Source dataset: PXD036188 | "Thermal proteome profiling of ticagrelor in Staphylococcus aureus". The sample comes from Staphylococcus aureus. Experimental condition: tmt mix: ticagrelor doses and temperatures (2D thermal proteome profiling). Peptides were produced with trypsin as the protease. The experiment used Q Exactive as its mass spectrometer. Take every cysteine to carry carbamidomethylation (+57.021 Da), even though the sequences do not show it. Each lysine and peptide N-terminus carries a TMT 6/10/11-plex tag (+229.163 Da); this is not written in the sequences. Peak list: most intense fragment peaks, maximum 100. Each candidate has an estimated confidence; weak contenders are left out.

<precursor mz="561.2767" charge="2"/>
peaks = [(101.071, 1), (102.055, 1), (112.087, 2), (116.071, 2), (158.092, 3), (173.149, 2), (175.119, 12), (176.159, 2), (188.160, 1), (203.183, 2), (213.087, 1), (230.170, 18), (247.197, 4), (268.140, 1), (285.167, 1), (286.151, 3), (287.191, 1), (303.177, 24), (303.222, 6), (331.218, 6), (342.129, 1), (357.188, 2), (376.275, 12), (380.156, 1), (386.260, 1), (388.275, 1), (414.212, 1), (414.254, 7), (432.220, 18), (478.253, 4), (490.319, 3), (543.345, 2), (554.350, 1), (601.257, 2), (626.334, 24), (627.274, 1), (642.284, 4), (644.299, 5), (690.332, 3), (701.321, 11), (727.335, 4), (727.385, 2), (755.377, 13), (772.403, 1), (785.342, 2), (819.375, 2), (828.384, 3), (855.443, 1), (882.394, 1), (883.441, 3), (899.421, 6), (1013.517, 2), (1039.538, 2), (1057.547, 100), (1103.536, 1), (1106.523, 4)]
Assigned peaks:
175.12 → y1 +R
303.18 → y2 +Q
432.22 → y3 +E
644.30 → y5 +PD
331.22 → b1 +T
478.25 → b2 +M[Oxidation]
690.33 → b4 +PD
819.38 → b5 +E
158.09 → y1-17
285.17 → y2-18
286.15 → y2-17
414.21 → y3-18
627.27 → y5-17
727.34 → y6-64
414.25 → b2-64
626.33 → b4-64
755.38 → b5-64
883.44 → b6-64
303.22 → a1
342.13 → int. PDE
101.07 → immonium Q
102.06 → immonium E
112.09 → immonium R-17
230.17 → cleaved tag
Suggested sequence: TM[Oxidation]PDEQR
Reliability: 0.99
Lower-ranked matches: none in contention
Modifications: oxidation on M2
Chemical formula: C42[13C]4H77N12[15N]O17S
Calculated monoisotopic mass: 1120.5386 Da
Explained intensity: 47%
Bond coverage: 5 of 6
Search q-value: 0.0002
Protein match: Membrane protein insertase YidC (yidC, P65628)
Protein's organism: Staphylococcus aureus
Order not shown by the fragments: P3-D4